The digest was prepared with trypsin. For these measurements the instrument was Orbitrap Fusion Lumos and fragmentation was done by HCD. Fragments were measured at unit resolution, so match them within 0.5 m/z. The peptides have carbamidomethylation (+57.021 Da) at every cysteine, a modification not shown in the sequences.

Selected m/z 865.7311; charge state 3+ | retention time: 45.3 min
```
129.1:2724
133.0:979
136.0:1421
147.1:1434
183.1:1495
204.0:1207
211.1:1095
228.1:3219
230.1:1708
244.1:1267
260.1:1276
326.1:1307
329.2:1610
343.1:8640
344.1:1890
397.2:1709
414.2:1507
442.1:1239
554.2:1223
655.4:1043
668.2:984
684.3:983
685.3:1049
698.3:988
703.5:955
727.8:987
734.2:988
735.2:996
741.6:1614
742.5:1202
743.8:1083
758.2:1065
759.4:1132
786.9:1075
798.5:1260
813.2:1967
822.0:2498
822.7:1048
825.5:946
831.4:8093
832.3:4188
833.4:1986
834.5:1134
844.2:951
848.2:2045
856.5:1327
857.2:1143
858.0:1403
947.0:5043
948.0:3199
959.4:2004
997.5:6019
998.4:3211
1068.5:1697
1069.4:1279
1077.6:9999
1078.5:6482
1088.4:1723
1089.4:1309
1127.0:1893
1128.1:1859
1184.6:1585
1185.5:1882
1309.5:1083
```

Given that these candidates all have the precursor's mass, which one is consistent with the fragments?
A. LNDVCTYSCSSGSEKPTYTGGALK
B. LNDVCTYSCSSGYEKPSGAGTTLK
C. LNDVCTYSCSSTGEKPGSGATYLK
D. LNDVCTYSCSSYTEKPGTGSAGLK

Answer: B, LNDVCTYSCSSGYEKPSGAGTTLK. Matched b and y ions stand at 14 for A, 18 for B, 14 for C and 14 for D.

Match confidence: confident
Peak assignments:
ion	m/z
immonium Y	136.0
y(1)	147.1
b(2)-NH3	211.1
b(2)	228.1
y(2)	260.1
b(3)-NH3	326.1
b(3)	343.1
a(4)	414.2
b(4)	442.1
b(6)-H2O	685.3
y(14)^2	698.3
y(8)	734.2
y(16)^2	822.0
y(9)	831.4
y(9) isotope	832.3
b(7)-H2O	848.2
y(17)-H2O^2	856.5
y(18)^2	947.0
y(10)	959.4
y(19)^2	997.5
y(20)-H2O^2	1068.5
y(20)^2	1077.6
y(11)	1088.4
y(11) isotope	1089.4
y(21)^2	1127.0
y(22)^2	1184.6